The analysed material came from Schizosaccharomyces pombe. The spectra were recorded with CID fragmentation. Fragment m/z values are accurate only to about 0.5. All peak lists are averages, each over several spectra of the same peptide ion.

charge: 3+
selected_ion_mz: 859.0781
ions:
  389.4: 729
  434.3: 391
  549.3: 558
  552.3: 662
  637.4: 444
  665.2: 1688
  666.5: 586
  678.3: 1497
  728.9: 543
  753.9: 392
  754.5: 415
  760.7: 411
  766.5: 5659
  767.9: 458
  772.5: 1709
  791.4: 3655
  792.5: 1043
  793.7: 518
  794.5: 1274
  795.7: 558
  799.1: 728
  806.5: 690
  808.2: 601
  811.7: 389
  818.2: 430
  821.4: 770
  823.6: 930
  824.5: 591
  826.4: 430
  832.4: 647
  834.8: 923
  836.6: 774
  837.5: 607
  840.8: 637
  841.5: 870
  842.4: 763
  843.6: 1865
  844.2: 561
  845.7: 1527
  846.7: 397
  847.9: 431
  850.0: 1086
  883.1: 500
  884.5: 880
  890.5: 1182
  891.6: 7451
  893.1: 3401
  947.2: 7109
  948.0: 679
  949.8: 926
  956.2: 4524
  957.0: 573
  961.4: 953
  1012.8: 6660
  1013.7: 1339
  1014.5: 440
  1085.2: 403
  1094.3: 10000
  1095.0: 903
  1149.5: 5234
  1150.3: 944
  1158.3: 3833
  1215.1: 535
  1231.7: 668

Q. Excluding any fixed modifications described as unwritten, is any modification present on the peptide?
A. No modifications to list.

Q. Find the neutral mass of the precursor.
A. Neutral mass = 3 × (m/z − 1.00728) = 2574.212 Da.

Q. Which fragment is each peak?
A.
434.3,y4
549.3,y5 +D
678.3,y6 +E
791.4,y7 +I
890.5,y8 +V
961.4,y9 +A
728.9,y13++
956.2,y17++
1012.8,y18++ +I
1094.3,y19++ +Y
1158.3,y20++ +Q
772.5,y20+++
1231.7,y21++ +F
389.4,b3 +IFQ
552.3,b4 +Y
665.2,b5 +I
794.5,b6 +E
843.6,b14++
893.1,b15++ +V
949.8,b16++ +I
1215.1,b21++
891.6,y16++ or b7
792.5,y7 M+1

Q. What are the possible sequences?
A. IFQYIEPVEHENDAVIEDSAEK (99%)

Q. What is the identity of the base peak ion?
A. m/z 1094.3 corresponds to y19++, i.e. the last 19 residues (YIEPVEHENDAVIEDSAEK), charge 2+.

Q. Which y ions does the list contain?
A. y4, y5, y6, y7, y8, y9, y13, y17, y18, y19, y20 and y21.